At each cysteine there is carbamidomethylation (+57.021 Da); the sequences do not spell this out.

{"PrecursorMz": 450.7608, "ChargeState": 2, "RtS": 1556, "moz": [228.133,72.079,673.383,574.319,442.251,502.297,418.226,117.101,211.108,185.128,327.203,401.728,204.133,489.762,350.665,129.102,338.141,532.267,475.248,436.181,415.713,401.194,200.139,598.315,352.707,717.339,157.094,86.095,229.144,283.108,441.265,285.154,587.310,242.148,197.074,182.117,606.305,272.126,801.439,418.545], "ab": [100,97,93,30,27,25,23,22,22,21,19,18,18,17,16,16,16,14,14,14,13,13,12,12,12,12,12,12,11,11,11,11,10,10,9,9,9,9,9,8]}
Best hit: VQVVGVDGK
Probability: 0.99
Modified residues: none; Chemical formula: C39H69N11O13; Calculated monoisotopic mass: 899.5076 Da; Mass error: -0.6 ppm; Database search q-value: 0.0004; Neutral mass: 899.507 Da; Residues whose order the peaks leave open: V6-D7, G8-K9
Marked peaks: 204.13 is y2, 418.23 is y4, 475.25 is y5, 574.32 is y6, 673.38 is y7, 801.44 is y8, 228.13 is b2, 327.20 is b3, 129.10 is y1-H2O, 211.11 is b2-NH3, 200.14 is a2, 157.09 is internal VG, 72.08 is imm(V)

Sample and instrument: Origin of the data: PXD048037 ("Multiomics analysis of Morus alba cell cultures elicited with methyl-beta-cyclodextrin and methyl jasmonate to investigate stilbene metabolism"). The material is from Morus alba. Experimental condition: material: suspension culture cells; extract: total protein, phenol extraction, tryptic digest. Digest: trypsin. Instrument: 6550 iFunnel Q-TOF LC/MS, CID.